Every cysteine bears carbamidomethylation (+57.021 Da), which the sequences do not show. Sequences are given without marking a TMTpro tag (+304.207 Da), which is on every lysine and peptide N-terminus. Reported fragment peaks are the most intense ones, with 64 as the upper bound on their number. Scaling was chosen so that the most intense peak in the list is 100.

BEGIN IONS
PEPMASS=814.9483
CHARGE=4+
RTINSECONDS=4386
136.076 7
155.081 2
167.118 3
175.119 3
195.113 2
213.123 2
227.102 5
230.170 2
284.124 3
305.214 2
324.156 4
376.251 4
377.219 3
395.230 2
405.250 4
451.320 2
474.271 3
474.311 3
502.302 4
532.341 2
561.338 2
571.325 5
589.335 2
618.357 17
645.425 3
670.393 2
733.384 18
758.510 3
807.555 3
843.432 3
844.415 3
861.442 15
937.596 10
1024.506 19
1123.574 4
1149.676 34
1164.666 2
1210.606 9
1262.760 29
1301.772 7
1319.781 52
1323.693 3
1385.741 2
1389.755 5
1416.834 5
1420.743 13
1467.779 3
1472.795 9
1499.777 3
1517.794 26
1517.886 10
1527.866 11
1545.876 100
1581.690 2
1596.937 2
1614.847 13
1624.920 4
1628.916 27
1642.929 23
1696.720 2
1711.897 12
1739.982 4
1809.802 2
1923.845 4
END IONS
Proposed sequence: AKEPDIGPEPPPPLSVYQN(+0.98)GTATIR
Match confidence: 99%
Chemical formula: C134[13C]14H236N32[15N]4O45
Monoisotopic mass: 3255.7636 Da
Precursor mass error: +0.1 ppm
Share of listed intensity explained: 85%
Backbone bonds with an ion: 19 of 24
Neutral mass: 3255.764 Da
Explained peaks:
imm. Y: 136.076
int(GP): 155.081
int(PP-CO): 167.118
y1: 175.119
int(PP): 195.113
int(EP): 227.102
int(GPE): 284.124
cleaved tag: 305.214
int(PEP): 324.156
b1: 376.251
int(PPLS): 395.230
int(PPPL): 405.250
int(PPPPL): 502.302
y5: 561.338
int(PPPPLS): 589.335
y6: 618.357
y7: 733.384
y8-H2O: 843.432
y8-NH3: 844.415
y8: 861.442
b3: 937.596
y9: 1024.506
y10: 1123.574
b5: 1149.676
y11: 1210.606
b6: 1262.760
b7-H2O: 1301.772
b7: 1319.781
y12: 1323.693
b8: 1416.834
y13: 1420.743
y14-H2O: 1499.777
y14: 1517.794
a9: 1517.886
b9-H2O: 1527.866
b9: 1545.876
y15: 1614.847
b10-H2O: 1624.920
b10: 1642.929
y16: 1711.897
b11: 1739.982

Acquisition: The material is from Rattus norvegicus. Sample conditions: material: hippocampus; time: young adult (8 weeks old at start); tmt mix: ethanol gavage and water gavage rats; fraction: 22. Proteolysis: trypsin. These spectra were measured on Q Exactive HF.